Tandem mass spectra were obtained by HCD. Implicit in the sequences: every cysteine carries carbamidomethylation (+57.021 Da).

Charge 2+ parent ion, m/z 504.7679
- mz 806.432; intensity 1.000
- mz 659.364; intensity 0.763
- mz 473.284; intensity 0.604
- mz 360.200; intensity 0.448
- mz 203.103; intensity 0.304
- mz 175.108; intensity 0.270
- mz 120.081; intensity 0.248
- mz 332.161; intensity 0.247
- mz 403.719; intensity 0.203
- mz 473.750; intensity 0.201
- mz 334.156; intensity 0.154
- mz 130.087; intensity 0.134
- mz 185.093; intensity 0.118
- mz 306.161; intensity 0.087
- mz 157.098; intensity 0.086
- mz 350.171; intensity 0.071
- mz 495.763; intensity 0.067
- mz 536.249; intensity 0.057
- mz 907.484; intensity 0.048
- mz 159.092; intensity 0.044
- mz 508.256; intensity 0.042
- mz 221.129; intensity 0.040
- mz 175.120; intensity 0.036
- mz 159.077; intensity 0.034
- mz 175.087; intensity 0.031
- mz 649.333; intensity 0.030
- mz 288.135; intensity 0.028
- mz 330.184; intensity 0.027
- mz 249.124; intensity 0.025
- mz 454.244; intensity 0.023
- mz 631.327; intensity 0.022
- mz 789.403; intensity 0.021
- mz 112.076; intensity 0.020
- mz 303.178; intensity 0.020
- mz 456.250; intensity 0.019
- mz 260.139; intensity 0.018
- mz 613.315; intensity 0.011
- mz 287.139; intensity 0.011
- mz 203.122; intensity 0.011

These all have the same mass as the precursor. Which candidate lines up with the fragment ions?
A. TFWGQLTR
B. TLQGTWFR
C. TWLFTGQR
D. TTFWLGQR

The answer is D. The number of matched b and y ions is 4 for A, 3 for B, 7 for C and 14 for D.

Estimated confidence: 0.99
Fragment annotation: {"806.432": "y6", "659.364": "y5", "473.284": "y4", "360.200": "y3", "203.103": "b2", "175.108": "a2", "120.081": "immonium F", "332.161": "b3-H2O", "403.719": "y6++", "334.156": "int FW", "185.093": "b2-H2O", "306.161": "int FW-CO", "350.171": "b3", "495.763": "precursor-H2O++", "536.249": "b4", "907.484": "y7", "159.092": "immonium W", "508.256": "a4", "221.129": "int TF-CO", "175.120": "y1", "649.333": "b5", "330.184": "y5++", "249.124": "int TF", "454.244": "y7++", "631.327": "b5-H2O", "789.403": "y6-NH3", "303.178": "y2"}